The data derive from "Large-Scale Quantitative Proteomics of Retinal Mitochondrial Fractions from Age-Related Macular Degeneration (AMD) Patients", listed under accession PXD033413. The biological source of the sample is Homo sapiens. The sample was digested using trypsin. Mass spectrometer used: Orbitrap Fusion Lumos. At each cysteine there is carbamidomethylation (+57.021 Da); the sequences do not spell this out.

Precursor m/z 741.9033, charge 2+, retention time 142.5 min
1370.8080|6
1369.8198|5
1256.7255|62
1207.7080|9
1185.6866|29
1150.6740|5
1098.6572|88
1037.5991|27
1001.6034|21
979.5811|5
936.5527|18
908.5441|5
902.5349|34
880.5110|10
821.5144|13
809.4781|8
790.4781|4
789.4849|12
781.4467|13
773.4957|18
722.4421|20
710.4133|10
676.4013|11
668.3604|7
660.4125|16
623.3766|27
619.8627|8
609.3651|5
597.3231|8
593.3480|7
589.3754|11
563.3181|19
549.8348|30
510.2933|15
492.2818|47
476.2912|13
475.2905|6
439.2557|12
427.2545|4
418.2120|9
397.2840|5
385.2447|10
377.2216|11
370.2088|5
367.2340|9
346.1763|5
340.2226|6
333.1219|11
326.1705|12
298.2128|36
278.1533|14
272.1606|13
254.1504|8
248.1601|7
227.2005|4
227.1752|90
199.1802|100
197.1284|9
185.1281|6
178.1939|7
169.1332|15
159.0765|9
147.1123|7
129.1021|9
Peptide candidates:
#1 SGMGLTFLLAPFTK (confidence 0.99)
Mods: none
Elemental formula: C70H111N15O18S
Mass error: -2.1 ppm
Intensity explained: 19%
Bond coverage: 10 of 13
Taxon: Homo sapiens
Precursor neutral mass: 1481.792 Da
Assignments: y4+ (492.2818); y9+ (1037.5991); y5+ (563.3181); y8+ (936.5527); y9-H2O++ (510.2933); y7+ (789.4849); y6+ (676.4013); y3-H2O+ (377.2216); b4+ (333.1219); y1-H2O+ (129.1021); y11+ (1207.7080); y2+ (248.1601); y1+ (147.1123); y10+ (1150.6740)
Likely also present: ILASPVELALVVMK, charge 2, m/z 741.95; its peaks: b2+ (227.1752); y2+ (278.1533); b3+ (298.2128); b4+ (385.2447); y4+ (476.2912); y5+ (589.3754); y6+ (660.4125); y7+ (773.4957); y8+ (902.5349); y9+ (1001.6034); y10+ (1098.6572); y11+ (1185.6866); y12+ (1256.7255)